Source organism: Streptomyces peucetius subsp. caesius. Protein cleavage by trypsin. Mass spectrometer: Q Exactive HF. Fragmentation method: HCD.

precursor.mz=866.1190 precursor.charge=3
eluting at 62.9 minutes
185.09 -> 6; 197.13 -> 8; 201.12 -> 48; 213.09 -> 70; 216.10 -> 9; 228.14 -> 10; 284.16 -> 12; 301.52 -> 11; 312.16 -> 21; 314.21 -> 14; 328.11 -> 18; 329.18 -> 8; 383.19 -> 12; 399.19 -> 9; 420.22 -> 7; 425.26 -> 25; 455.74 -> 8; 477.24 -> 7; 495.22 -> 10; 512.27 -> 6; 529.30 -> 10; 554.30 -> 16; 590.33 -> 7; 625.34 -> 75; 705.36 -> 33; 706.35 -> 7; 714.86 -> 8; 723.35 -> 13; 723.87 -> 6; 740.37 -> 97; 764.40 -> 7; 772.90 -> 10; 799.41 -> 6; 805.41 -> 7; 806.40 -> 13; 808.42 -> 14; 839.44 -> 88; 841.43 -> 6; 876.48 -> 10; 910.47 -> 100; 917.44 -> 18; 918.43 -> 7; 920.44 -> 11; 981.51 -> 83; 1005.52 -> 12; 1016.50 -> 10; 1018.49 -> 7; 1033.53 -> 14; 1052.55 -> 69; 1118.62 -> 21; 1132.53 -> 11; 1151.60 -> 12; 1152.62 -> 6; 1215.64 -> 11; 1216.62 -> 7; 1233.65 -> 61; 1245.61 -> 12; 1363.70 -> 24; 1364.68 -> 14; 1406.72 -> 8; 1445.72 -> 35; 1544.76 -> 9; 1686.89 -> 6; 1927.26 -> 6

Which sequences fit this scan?
1) SLLNTPLHELDPDVAAAVDAELHR (confidence 0.99)

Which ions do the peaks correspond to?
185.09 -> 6 int(DP-CO); 197.13 -> 8 ?; 201.12 -> 48 b2; 213.09 -> 70 int(DP); 216.10 -> 9 int(NT); 228.14 -> 10 int(LN); 284.16 -> 12 ?; 301.52 -> 11 ?; 312.16 -> 21 int(PDV); 314.21 -> 14 b3; 328.11 -> 18 int(DPD); 329.18 -> 8 int(LNT); 383.19 -> 12 int(PDVA); 399.19 -> 9 ?; 420.22 -> 7 y7 2+; 425.26 -> 25 y3; 455.74 -> 8 y8 2+; 477.24 -> 7 int(PLHE); 495.22 -> 10 int(HELD); 512.27 -> 6 b5-NH3; 529.30 -> 10 b5; 554.30 -> 16 y4; 590.33 -> 7 int(PLHEL); 625.34 -> 75 y5; 705.36 -> 33 int(PLHELD); 706.35 -> 7 ?; 714.86 -> 8 ?; 723.35 -> 13 ?; 723.87 -> 6 ?; 740.37 -> 97 y6; 764.40 -> 7 ?; 772.90 -> 10 b14 2+; 799.41 -> 6 b15-H2O 2+; 805.41 -> 7 ?; 806.40 -> 13 ?; 808.42 -> 14 b15 2+; 839.44 -> 88 y7; 841.43 -> 6 ?; 876.48 -> 10 b8; 910.47 -> 100 y8; 917.44 -> 18 ?; 918.43 -> 7 ?; 920.44 -> 11 y17-H2O 2+; 981.51 -> 83 y9; 1005.52 -> 12 ?; 1016.50 -> 10 ?; 1018.49 -> 7 ?; 1033.53 -> 14 ?; 1052.55 -> 69 y10; 1118.62 -> 21 b10; 1132.53 -> 11 ?; 1151.60 -> 12 ?; 1152.62 -> 6 ?; 1215.64 -> 11 b11-H2O; 1216.62 -> 7 b11-NH3; 1233.65 -> 61 b11; 1245.61 -> 12 ?; 1363.70 -> 24 y13; 1364.68 -> 14 ?; 1406.72 -> 8 ?; 1445.72 -> 35 b13; 1544.76 -> 9 ?; 1686.89 -> 6 ?; 1927.26 -> 6 ?

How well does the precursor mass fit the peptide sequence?
The m/z calculates to 866.1170, so the error is +2.3 ppm.

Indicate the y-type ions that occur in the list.
y3, y4, y5, y6, y7, y8, y9, y10 and y13.

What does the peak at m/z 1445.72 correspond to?
m/z 1445.72 is assigned as b13, that is, the first 13 residues (SLLNTPLHELDPD), charge 1+.

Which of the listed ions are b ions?
b2, b3, b5, b8, b10, b11, b13, b14 and b15.